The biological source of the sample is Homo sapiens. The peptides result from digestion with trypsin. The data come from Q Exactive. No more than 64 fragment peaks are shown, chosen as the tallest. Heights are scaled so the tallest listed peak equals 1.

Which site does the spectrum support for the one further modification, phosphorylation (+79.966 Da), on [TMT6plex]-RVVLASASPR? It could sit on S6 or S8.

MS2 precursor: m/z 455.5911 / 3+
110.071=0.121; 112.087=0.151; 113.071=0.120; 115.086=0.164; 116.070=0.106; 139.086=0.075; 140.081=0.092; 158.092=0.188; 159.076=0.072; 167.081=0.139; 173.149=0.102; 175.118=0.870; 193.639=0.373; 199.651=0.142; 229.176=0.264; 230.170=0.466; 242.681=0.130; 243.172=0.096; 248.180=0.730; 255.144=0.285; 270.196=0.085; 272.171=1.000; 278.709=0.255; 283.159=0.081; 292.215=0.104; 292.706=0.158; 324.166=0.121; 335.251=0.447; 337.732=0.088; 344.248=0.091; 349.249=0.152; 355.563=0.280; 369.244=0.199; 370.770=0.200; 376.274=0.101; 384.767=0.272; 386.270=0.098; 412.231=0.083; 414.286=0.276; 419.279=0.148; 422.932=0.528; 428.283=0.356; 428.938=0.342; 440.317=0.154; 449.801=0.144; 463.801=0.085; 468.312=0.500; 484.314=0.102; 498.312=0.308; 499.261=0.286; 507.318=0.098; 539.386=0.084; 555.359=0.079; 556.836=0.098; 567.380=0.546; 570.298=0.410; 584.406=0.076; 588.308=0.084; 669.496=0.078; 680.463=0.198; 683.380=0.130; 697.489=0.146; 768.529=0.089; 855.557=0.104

S8 is the site: [TMT6plex]-RVVLASAS[Phospho]PR. b6²⁺ at 428.283, b7²⁺ at 463.801 and b6 at 855.557: consistent with S8, not with S6.

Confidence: almost certain
Fragment annotation: 112.087: immonium R-NH3, 158.092: y1-NH3, 159.076: int(AS), 175.118: y1, 193.639: b1²⁺, 230.170: cleaved tag, 243.172: b2²⁺, 255.144: y2-NH3, 272.171: y2, 292.706: b3²⁺, 349.249: b4²⁺, 384.767: b5²⁺, 386.270: b1, 412.231: y4-H3PO4, 419.279: b6-H2O²⁺, 422.932: precursor-H3PO4³⁺, 428.283: b6²⁺, 463.801: b7²⁺, 468.312: b2-NH3, 498.312: b8-H3PO4²⁺, 499.261: y5-H3PO4, 567.380: b3-NH3, 570.298: y6-H3PO4, 584.406: b3, 669.496: a4, 680.463: b4-NH3, 683.380: y7-H3PO4, 697.489: b4, 768.529: b5, 855.557: b6